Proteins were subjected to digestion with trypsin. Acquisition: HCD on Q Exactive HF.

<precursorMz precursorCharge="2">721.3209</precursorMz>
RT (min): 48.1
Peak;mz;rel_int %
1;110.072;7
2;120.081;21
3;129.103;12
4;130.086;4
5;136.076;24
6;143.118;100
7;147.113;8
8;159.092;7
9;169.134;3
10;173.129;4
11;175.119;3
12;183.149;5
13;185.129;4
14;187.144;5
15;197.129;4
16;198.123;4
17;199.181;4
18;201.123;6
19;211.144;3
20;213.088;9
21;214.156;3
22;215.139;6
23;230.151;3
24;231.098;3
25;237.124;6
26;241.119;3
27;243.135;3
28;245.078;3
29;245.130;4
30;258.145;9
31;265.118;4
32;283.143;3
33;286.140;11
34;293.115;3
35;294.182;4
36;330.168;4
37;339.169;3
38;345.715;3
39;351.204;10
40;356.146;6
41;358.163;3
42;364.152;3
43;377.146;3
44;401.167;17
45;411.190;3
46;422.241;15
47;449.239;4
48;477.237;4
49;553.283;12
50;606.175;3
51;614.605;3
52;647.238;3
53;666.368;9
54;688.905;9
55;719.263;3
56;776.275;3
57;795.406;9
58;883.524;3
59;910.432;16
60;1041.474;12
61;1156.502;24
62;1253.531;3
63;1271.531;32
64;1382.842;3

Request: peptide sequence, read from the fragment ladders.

Neutral mass 1440.627 Da (precursor m/z 721.3209, 2+).

y ions in order from the C-terminus, measured from water plus a proton (19.018):
y1 147.113: +128.095 = K
y2 294.182: +147.069 = F
y3 351.204: +57.022 = G
y4 422.241: +71.037 = A
y5 553.283: +131.042 = M
y6 666.368: +113.085 = L/I
y7 795.406: +129.038 = E
y8 910.432: +115.026 = D
y9 1041.474: +131.042 = M
y10 1156.502: +115.028 = D
y11 1271.531: +115.029 = D
Last y -> MH+ (whole peptide): 170.10 = L/I with the terminal +57.02

b series from the N-terminal end, starting value H+ (1.007):
b2 286.140: +285.133 = a gap consistent with E + R, or V + W
b3 401.167: +115.027 = D
b5 647.238: +246.071 = a gap consistent with D + M
b6 776.275: +129.037 = E

The peptide comes out as (+57.02)-IDDMDELMAGFK, calculated mass 1440.627 Da. The ladders do not distinguish L from I.

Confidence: 85%
Fragment ions: 120.081 -> imm F, 129.103 -> y1-H2O, 130.086 -> y1-NH3, 143.118 -> a1, 147.113 -> y1, 215.139 -> internal-EL-CO, 243.135 -> internal-EL, 245.078 -> internal-DE, 258.145 -> a2, 286.140 -> b2, 294.182 -> y2, 351.204 -> y3, 358.163 -> internal-DEL, 401.167 -> b3, 422.241 -> y4, 553.283 -> y5, 647.238 -> b5, 666.368 -> y6, 776.275 -> b6, 795.406 -> y7, 910.432 -> y8, 1041.474 -> y9, 1156.502 -> y10, 1253.531 -> y11-H2O, 1271.531 -> y11